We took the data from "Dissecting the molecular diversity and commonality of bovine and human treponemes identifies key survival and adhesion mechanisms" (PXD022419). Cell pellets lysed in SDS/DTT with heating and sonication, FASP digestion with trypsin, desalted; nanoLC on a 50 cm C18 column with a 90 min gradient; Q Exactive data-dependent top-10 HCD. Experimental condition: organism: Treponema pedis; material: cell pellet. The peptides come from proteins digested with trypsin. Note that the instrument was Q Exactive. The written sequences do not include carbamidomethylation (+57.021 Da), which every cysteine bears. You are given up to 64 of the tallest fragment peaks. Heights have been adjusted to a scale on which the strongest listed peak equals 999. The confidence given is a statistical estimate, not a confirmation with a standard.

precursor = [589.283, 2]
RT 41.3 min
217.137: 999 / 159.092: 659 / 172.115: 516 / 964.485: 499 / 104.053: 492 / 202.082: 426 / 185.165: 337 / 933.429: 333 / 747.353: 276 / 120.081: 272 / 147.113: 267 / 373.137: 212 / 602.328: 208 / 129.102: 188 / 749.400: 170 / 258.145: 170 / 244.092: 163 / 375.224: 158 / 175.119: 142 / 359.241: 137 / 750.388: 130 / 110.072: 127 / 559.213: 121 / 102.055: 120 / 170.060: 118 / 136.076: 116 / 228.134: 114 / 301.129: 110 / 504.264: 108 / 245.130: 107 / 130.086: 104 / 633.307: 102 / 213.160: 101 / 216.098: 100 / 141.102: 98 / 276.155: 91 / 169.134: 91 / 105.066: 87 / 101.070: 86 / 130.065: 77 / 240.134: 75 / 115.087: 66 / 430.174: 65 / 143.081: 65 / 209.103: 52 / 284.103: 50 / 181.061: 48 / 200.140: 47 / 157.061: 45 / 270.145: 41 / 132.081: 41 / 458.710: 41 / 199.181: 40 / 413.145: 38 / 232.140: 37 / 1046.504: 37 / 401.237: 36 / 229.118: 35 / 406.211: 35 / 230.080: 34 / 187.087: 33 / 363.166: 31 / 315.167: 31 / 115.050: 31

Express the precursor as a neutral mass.
1176.551 Da; that is (m/z − 1.00728) times 2.

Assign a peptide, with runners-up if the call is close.
MLWNEEVEK (very strong)

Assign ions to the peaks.
102.055 [immonium E]; 104.053 [immonium M]; 129.102 [y1-18]; 130.086 [y1-17]; 147.113 [y1]; 159.092 [immonium W]; 216.098 [internal NE-28]; 217.137 [a2]; 229.118 [internal EV]; 244.092 [internal NE]; 245.130 [b2]; 258.145 [y2-18]; 276.155 [y2]; 301.129 [internal WN]; 373.137 [internal NEE]; 375.224 [y3]; 430.174 [internal WNE]; 458.710 [y7-17^2]; 504.264 [y4]; 559.213 [internal WNEE]; 633.307 [y5]; 747.353 [y6]; 933.429 [y7]; 1046.504 [y8]

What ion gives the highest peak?
At m/z 217.137 the ion is a2, which denotes the first 2 residues (ML), charge 1+, minus CO.

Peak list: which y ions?
y1, y2, y3, y4, y5, y6, y7 and y8.

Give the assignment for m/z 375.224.
You are looking at y3 at m/z 375.224, which corresponds to the last 3 residues (VEK), charge 1+.